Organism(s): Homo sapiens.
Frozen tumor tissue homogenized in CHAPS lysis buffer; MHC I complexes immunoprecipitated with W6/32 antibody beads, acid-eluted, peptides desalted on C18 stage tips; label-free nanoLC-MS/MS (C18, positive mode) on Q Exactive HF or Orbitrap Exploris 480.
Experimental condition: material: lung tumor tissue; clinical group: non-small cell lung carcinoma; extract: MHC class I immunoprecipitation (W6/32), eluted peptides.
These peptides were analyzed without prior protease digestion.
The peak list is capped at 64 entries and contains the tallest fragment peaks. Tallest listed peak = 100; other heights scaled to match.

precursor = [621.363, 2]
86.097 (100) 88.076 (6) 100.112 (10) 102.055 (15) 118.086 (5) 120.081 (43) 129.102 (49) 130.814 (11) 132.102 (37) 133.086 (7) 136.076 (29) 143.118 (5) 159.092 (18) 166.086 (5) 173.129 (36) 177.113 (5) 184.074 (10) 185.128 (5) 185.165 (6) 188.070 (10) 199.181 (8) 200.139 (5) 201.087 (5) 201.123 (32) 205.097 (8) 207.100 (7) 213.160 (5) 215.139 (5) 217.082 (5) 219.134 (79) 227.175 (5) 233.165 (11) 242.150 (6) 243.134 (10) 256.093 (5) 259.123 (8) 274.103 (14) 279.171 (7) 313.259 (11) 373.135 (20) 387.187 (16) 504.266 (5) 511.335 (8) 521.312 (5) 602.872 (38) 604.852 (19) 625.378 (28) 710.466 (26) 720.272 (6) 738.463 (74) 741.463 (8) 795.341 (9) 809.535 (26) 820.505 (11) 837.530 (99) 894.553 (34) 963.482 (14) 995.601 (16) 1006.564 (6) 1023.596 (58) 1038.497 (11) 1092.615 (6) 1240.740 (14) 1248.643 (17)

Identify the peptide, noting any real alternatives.
QRLINLVGESL 98%

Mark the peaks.
86.097,imm L/I
837.530,b7+
219.134,y2+
738.463,b6+
1023.596,b9+
132.102,y1+
894.553,b8+
201.123,y2-H2O+
625.378,b5+
809.535,a7+
710.466,a6+
995.601,a9+
387.187,y4-H2O+
102.055,imm E
274.103,int. GES
820.505,b7-NH3+
511.335,b4+
199.181,int. LI-CO
1092.615,b10-H2O+
1006.564,b9-NH3+
185.165,int. LV-CO
256.093,int. GES-H2O
217.082,int. ES
213.160,int. LV
504.266,y5+
227.175,int. LI

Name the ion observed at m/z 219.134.
m/z 219.134 = y2+; the last 2 residues (SL), charge 1+.